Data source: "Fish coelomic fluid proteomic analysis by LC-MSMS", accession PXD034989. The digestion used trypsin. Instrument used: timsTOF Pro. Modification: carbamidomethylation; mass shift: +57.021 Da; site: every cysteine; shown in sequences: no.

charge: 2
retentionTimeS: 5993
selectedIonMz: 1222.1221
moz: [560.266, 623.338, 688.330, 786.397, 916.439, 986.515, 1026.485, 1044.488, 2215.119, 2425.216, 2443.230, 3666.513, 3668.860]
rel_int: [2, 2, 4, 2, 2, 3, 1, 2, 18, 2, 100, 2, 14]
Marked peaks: 623.338 -> y5+, 786.397 -> y6+ +Y, 986.515 -> y8+ +SL, 2215.119 -> y19+, 560.266 -> b5+, 688.330 -> b6+ +Q, 916.439 -> b8+ +DL, 1044.488 -> b9+ +Q, 1026.485 -> b9-H2O+, 2443.230 -> parent+
Proposed peptides:
- LDPYAQDLQAQLTSLYESFIK 90%
Chemical formula: C112H171N25O36; Theoretical neutral mass: 2442.2319 Da; Precursor mass error: -0.9 ppm; Share of listed intensity explained: 88%; Bonds covered: 8 of 20; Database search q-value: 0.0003; Order not fixed by the main ion series: L1-D2, P3-A5, D7-L8, A10-T13, S14-L15, E17-K21